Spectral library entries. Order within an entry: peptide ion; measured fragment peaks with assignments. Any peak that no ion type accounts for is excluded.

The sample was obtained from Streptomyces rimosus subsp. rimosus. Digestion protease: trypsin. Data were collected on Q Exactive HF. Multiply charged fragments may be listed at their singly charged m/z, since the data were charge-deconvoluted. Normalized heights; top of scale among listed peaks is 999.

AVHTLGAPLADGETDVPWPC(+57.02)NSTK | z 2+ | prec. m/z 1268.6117
239.1148	87 = int(HT);
290.1618	68 = b3-H2O;
308.1718	235 = b3;
391.2088	132 = b4-H2O;
409.2199	284 = b4;
449.2372	47 = y4;
504.2945	166 = b5-H2O;
522.3099	98 = b5;
561.3152	42 = b6-H2O;
579.3286	229 = b6;
622.3677	59 = a7;
632.3483	166 = b7-H2O;
650.3644	371 = b7;
689.2988	79 = y6-NH3;
706.3197	999 = y6;
860.5033	49 = b9;
892.4039	48 = y7;
989.4531	920 = y8;
1046.5710	51 = b11;
1088.5300	183 = y9;
1304.6141	47 = y11;
1333.6833	77 = b14;
1448.7100	98 = b15;
1490.6569	139 = y13;
1529.7634	84 = b16-H2O;
1547.7799	156 = b16;
1830.9176	104 = b18;
1886.8584	544 = y17;
2014.9341	114 = y19
Probability: 99%

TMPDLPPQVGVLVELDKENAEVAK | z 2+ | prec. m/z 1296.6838
185.0923	20 = int(PD-CO);
205.1010	24 = a2;
213.0872	81 = int(PD);
233.0957	30 = b2;
317.2193	19 = y3;
323.1720	34 = int(PPQ);
326.1715	123 = int(PDL);
422.2398	47 = int(PPQV);
423.2275	20 = int(PDLP);
540.2499	35 = b5-H2O;
558.2602	31 = b5;
578.3264	54 = int(PPQVGV);
631.3425	23 = y6;
648.3353	15 = int(PDLPPQ);
655.3149	15 = b6;
760.3846	20 = y7;
888.4812	63 = y8;
979.4948	17 = b9;
1116.5942	40 = y10;
1245.6329	75 = y11;
1344.7006	63 = y12;
1457.7845	75 = y13;
1556.8595	20 = y14;
1613.8752	162 = y15;
1712.9441	52 = y16;
1840.9991	19 = y17;
1938.0576	206 = y18;
2017.0941	72 = y19-H2O;
2035.1094	999 = y19;
2148.1965	64 = y20;
2360.2727	165 = y22
Probability: 99%

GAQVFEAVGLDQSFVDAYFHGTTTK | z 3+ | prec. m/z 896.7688
228.1350	253 = int(AVG);
257.1252	999 = b3;
348.1564	298 = int(FEA);
356.1930	226 = b4;
507.2799	294 = y5;
644.3428	399 = y6;
728.3489	417 = y13-H2O^2;
791.4075	422 = y7;
841.4317	461 = b9-H2O;
954.4692	359 = y8;
1025.5093	553 = y9;
1140.5361	869 = y10;
1239.6016	674 = y11;
1386.6768	506 = y12;
1473.7069	722 = y13;
1584.7366	176 = y14-NH3;
1716.7946	410 = y15;
1886.8958	588 = y17
Probability: 99%

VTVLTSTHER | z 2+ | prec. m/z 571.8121
282.1836	471 = b3-H2O;
300.1933	76 = b3;
304.1635	46 = y2;
314.2095	43 = int(TVL);
424.1991	16 = y3-NH3;
441.2233	58 = y3;
522.2785	37 = y9^2;
542.2712	101 = y4;
629.3026	371 = y5;
712.3402	33 = y6-H2O;
713.3283	51 = y6-NH3;
730.3501	991 = y6;
825.4217	43 = y7-H2O;
826.4114	54 = y7-NH3;
843.4344	999 = y7;
924.4919	61 = y8-H2O;
925.4726	21 = y8-NH3;
942.5021	533 = y8;
1025.5492	26 = y9-H2O;
1043.5483	92 = y9
Probability: 99%